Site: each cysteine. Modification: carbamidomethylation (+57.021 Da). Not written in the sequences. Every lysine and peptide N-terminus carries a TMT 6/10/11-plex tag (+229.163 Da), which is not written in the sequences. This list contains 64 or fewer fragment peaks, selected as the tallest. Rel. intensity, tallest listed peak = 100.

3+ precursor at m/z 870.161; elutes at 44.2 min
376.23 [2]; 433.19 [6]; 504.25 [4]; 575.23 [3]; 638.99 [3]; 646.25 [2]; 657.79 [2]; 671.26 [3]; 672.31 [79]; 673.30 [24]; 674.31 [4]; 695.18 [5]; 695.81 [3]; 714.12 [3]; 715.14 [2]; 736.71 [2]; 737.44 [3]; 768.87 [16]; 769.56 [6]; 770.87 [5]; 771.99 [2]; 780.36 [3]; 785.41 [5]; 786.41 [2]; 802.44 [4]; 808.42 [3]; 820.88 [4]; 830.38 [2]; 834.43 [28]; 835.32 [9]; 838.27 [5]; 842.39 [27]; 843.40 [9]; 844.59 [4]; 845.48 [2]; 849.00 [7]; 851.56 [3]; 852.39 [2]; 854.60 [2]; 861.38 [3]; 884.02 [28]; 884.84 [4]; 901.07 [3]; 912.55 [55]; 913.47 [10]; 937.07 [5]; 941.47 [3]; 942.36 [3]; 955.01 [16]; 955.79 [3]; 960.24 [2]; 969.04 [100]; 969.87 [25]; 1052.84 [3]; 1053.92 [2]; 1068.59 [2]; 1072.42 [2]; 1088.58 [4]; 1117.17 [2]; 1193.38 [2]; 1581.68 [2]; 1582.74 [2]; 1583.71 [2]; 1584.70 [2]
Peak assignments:
376.23,y1 +K
433.19,y2 +G
504.25,y3 +A
575.23,y4 +A
672.31,y5 +P
785.41,y6 +L
842.39,y7 +G
941.47,y8 +V
1072.42,y9 +M
638.99,b7^2+
768.87,b9^2+ +LM(ox)
834.43,b10^2+ +M
884.02,b11^2+ +V
912.55,b12^2+ +G
969.04,b13^2+ +L
1088.58,b16^2+ +PAA
1117.17,b17^2+ +G
673.30,y5 isotope
786.41,y6 isotope
843.40,y7 isotope
First choice: SKAECEILM(ox)MVGLPAAGK
Conf.: 0.95
PTMs: oxidation on M9
Theoretical neutral mass: 2607.4407 Da
Bonds covered: 10 of 17
Protein: Heterogeneous nuclear ribonucleoprotein U-like protein 1 (HNRNPUL1, Q9BUJ2)
Residues: 417-434
Measured neutral mass: 2607.461 Da
Residues the ladder does not order: S1-I7, L8-M9

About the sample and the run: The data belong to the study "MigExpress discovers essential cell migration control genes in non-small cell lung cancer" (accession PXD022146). Source organism: Homo sapiens. Recorded for this sample: material: cultured cells (cell lysate); medium: RPMI with 10% FBS. Proteolysis: trypsin. Data were collected with CID fragmentation on Orbitrap Fusion Lumos. The fragment scans are low resolution (about ±0.5 m/z).